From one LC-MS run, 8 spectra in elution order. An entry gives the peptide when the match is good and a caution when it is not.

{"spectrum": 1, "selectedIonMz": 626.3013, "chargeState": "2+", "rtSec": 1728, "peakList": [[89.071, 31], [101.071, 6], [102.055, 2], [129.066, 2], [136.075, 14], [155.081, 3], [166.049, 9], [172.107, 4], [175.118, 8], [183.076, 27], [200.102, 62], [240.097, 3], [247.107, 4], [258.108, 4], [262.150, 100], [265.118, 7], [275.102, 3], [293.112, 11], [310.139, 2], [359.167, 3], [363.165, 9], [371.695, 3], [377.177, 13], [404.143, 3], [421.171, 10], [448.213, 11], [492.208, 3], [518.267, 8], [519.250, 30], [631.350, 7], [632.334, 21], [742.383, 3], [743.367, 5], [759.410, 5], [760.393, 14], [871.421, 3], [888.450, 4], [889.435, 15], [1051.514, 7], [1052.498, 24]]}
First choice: AQYEQIAAN[+0.9840]SR
Confidence: 99%
Order taken from the database: A1-Q2
Identified fragments:
imm(Q)	101.071
imm(E)	102.055
imm(Y)	136.075
a2+	172.107
y1+	175.118
b2-NH3+	183.076
b2+	200.102
internal EQ-H2O	240.097
internal EQ	258.108
y2+	262.150
internal YE-CO	265.118
internal YE-H2O	275.102
internal YE	293.112
y3-H2O+	359.167
b3+	363.165
y7-H2O++	371.695
y3+	377.177
internal QYE	421.171
y4+	448.213
b4+	492.208
y5+	519.250
y6+	632.334
y7-H2O+	742.383
y7-NH3+	743.367
y7+	760.393
y8-H2O+	871.421
y8+	889.435
y9+	1052.498

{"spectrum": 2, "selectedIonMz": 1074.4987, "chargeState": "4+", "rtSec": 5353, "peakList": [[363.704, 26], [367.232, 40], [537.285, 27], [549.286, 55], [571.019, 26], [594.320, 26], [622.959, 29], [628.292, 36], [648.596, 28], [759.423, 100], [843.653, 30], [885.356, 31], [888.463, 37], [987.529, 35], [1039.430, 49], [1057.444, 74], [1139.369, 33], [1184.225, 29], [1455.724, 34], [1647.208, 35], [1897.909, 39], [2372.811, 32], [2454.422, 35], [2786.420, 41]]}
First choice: RYGGEGAESM[+15.9949]MGC[+57.0215]FYELFYQLAHSGVTDVVIGMPHRGR at M+1
Confidence: 15%
Close rivals: DFTLAPSYSHAHSIEGPSAVLYGEALYYHC[+57.0215]YSSADVC[+57.0215]R at M+1 (10%)
Identified fragments under the best match: -

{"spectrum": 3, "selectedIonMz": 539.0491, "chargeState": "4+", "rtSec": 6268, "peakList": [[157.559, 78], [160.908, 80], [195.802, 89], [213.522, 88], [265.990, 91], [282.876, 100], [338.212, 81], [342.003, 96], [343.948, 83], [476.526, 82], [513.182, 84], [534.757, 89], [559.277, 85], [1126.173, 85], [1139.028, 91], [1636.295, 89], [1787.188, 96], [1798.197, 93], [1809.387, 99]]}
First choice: none found

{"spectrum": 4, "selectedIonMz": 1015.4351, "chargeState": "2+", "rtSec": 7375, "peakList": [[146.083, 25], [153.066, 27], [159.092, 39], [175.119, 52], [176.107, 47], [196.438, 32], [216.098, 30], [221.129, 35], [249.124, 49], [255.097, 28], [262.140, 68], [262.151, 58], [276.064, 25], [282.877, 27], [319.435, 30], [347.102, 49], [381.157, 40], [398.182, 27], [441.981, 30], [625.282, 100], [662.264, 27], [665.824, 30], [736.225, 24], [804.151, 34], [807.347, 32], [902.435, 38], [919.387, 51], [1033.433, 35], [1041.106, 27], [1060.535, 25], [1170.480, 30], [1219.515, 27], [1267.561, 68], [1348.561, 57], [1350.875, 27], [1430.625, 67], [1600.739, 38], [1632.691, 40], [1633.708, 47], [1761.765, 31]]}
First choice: NPWGQVEWNGPWSDDSR
Confidence: 90%
Order taken from the database: N1-W3, G4-V6, G10-D15
Identified fragments:
imm(W)	159.092
y1+	175.119
y2+	262.151
b3-NH3+	381.157
b3+	398.182
y8+	919.387
y9+	1033.433
y10+	1219.515
y11+	1348.561
y14+	1632.691
y14+ isotope	1633.708

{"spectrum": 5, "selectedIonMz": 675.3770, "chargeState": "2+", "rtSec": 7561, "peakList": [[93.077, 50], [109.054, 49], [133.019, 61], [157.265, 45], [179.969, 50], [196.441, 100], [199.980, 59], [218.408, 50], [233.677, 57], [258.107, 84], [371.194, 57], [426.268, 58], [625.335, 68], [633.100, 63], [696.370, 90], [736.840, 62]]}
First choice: ADAIAVIAPSFFK
Confidence: 85%
Order taken from the database: A1-A3, A5-I7, P9-K13
Identified fragments:
b3+	258.107
b4+	371.194
y5+	625.335
y6+	696.370

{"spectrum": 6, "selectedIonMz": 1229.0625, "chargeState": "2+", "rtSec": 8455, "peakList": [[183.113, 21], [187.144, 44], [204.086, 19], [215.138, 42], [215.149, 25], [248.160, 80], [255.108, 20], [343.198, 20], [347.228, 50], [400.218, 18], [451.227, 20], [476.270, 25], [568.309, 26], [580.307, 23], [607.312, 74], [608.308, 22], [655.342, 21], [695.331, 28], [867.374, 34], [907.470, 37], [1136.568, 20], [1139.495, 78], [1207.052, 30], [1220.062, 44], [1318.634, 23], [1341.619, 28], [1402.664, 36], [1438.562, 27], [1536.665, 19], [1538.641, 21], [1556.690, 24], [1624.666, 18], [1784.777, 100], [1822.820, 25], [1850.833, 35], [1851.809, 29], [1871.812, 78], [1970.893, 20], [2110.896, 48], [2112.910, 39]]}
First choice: TLQGSVSPMTDSFYNTVMEVTK and a sodium ion in place of a proton (+21.982 Da), position not fixed by the fragments
Confidence: 90%
Identified fragments:
a2+	187.144
b2+	215.138
y2+	248.160
b3+	343.198
y3+	347.228
b4+	400.218
y4+	476.270
b6-H2O+	568.309
y5+	607.312
b7-H2O+	655.342
b11+	1139.495
precursor-H2O++	1220.062
y11+	1318.634
b14+	1536.665
y13+	1556.690
y15+	1784.777
a17+	1822.820
b17+	1850.833
y16+	1871.812
y17+	1970.893
b19+	2110.896

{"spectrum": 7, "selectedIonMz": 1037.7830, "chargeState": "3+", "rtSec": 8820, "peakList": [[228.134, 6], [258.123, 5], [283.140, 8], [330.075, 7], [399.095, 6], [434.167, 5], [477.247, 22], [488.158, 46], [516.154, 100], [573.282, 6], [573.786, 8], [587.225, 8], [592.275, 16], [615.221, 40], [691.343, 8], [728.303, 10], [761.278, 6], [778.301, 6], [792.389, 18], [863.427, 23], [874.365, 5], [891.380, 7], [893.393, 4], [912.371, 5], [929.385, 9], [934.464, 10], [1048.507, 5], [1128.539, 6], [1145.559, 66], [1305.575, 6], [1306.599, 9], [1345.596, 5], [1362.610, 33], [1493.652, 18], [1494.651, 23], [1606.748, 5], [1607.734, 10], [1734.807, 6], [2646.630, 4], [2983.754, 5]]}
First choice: C[+39.9949]DAWVINSMTESGAIMGC[+57.0215]PNAATVDGC[+57.0215]LK
Confidence: 70%
Identified fragments:
internal IN	228.134
internal AW	258.123
internal PNA	283.140
b3+	330.075
internal NSMT	434.167
y4+	477.247
a4+	488.158
b4+	516.154
y11++	573.282
y11++ isotope	573.786
a5+	587.225
y5+	592.275
b5+	615.221
y6+	691.343
b6+	728.303
y7+	792.389
y8+	863.427
b8+	929.385
y9+	934.464
y10+	1048.507
y11-NH3+	1128.539
y11+	1145.559
y13-NH3+	1345.596
y13+	1362.610
y14+	1493.652
y14+ isotope	1494.651
y15+	1606.748
y17+	1734.807

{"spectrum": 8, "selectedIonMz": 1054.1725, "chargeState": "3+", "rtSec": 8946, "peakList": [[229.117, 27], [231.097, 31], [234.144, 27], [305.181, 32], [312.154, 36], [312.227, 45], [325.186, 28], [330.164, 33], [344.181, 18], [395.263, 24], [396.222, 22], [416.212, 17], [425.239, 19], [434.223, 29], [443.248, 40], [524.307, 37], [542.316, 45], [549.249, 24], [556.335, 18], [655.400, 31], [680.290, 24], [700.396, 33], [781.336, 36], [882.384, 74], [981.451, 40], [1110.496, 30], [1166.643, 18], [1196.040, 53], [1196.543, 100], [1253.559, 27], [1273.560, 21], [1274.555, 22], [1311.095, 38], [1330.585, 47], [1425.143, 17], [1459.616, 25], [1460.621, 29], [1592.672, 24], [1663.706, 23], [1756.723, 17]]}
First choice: VIVTEIDPINALQAAMEGYEVTTMDEASK + a sodium ion in place of a proton (+21.982 Da) (site open)
Confidence: 90%
Identified fragments:
internal ID	229.117
internal TE	231.097
y2+	234.144
y3+	305.181
internal VTE-H2O	312.154
b3+	312.227
internal PIN	325.186
internal VTE	330.164
internal TEI	344.181
b4-H2O+	395.263
internal PINA	396.222
y4-H2O+	416.212
y4+	434.223
internal IVTE	443.248
b5-H2O+	524.307
b5+	542.316
y5+	549.249
b6+	655.400
y6+	680.290
y7+	781.336
y8+	882.384
y9+	981.451
y10+	1110.496
y22++	1196.040
y22++ isotope	1196.543
y23++	1253.559
y11+	1273.560
y11+ isotope	1274.555
y12+	1330.585
y26++	1425.143

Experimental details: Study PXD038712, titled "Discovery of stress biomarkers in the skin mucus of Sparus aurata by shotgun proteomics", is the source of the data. This one is from Sparus aurata. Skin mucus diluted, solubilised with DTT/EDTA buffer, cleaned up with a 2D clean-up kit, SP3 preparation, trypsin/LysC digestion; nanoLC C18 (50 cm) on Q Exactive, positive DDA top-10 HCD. Sample details: material: skin mucus; treatment: hypoxia. Proteolysis was carried out with trypsin. Which instrument? Q Exactive.